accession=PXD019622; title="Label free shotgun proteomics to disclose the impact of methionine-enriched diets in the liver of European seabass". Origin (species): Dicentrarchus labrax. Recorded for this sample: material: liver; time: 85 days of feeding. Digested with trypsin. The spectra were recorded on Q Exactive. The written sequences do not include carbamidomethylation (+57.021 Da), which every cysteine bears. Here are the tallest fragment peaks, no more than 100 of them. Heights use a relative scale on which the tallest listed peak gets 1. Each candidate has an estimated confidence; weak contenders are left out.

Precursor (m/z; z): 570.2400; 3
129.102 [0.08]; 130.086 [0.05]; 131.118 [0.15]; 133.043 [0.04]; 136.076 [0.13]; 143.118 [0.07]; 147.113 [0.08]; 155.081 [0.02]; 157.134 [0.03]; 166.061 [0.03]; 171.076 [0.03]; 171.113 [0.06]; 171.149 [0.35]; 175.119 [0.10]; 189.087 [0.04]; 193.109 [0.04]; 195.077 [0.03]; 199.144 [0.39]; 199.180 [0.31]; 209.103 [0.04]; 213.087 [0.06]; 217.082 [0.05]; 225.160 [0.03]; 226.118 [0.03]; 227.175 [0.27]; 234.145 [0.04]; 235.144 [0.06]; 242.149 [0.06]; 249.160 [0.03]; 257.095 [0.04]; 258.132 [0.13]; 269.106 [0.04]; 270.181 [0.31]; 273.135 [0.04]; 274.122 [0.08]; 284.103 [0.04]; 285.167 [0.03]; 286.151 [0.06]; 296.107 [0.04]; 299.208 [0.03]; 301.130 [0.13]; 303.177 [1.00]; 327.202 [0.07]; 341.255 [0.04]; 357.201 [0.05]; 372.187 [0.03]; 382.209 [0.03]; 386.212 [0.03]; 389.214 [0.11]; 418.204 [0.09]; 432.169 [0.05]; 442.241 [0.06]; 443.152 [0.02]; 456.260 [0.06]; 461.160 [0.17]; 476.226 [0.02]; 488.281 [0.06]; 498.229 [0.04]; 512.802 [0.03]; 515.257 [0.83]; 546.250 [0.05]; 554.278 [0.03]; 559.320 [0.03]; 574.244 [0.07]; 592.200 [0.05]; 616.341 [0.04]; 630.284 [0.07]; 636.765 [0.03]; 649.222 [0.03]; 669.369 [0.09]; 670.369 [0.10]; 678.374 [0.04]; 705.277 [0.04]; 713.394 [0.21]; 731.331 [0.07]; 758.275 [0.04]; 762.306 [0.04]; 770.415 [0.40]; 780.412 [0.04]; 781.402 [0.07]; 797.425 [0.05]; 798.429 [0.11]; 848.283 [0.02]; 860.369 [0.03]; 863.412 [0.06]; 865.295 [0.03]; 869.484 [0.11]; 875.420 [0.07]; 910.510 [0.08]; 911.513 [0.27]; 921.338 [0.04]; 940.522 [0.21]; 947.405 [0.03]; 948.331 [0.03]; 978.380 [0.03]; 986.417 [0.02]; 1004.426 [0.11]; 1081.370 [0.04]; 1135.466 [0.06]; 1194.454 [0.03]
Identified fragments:
133.04: immonium C(cam)
136.08: immonium Y
175.12: y1
258.13: y4++
274.12: b2
285.17: y2-H2O
286.15: y2-NH3
303.18: y2
418.20: y3
432.17: int YHM
461.16: int CYH
498.23: y4-NH3
515.26: y4
546.25: a4
574.24: b4
592.20: int CYHM
630.28: y5
636.77: y11++
705.28: b5
731.33: y6
762.31: b6
860.37: y7
947.41: y8
978.38: b8
986.42: y9-H2O
1004.43: y9
1135.47: y10
1194.45: b10
ID: ICYHMGSETDPDQR
Confidence: 99%
Next best: none found
Elemental formula: C69H105N21O26S2 | Error: +0.0 ppm | Backbone bonds with an ion: 12 of 13 | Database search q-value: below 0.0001 | Protein: Peroxisomal sarcosine oxidase (pipox, A0A8C4E2U3) | Residues: 271-284 | Observed mass: 1707.698 Da | Residues whose order the peaks leave open: I1-C2
Apparently also in the isolation window: VVAVGPGAVNQK, charge 2, m/z 569.83; its peaks: y1 147.11, b2 199.14, b3 270.18, y3 389.21, y4 488.28, y5 559.32, y6 616.34, y7 713.39, y8 770.42, y9 869.48, y10 940.52